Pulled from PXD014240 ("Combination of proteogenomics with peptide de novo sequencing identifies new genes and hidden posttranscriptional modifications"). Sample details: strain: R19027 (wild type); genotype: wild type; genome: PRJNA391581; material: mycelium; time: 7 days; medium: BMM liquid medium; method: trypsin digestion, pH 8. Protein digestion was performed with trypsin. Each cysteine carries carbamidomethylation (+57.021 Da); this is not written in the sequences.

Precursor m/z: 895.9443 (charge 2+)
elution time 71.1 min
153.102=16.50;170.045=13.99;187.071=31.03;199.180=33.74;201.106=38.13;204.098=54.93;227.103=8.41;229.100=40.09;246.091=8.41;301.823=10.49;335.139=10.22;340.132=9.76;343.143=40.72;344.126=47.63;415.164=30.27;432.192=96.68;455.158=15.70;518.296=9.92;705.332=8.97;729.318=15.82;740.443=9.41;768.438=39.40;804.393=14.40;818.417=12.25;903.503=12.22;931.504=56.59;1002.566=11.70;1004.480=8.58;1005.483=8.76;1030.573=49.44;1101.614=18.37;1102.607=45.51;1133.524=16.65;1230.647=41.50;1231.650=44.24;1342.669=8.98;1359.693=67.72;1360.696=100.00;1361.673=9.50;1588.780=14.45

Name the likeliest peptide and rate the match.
{"LLGAYLHYVAEEPMNA": 0.99}

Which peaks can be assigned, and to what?
- 1360.70: b12 13C
- 432.19: y4
- 1359.69: b12
- 931.50: b8
- 204.10: y2
- 1030.57: b9
- 1231.65: b11 13C
- 1230.65: b11
- 343.14: internal-PMN
- 229.10: internal-PM
- 768.44: b7
- 201.11: internal-PM-28
- 199.18: a2
- 187.07: y2-17
- 415.16: y4-17
- 1101.61: b10
- 903.50: a8
- 335.14: y3
- 518.30: b5
- 740.44: a7
- 227.10: internal-EP
- 246.09: internal-MN

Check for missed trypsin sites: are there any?
No missed sites.

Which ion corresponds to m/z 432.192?
The peak at m/z 432.192 is the ion y4, which here means the last 4 residues (PMNA), charge 1+.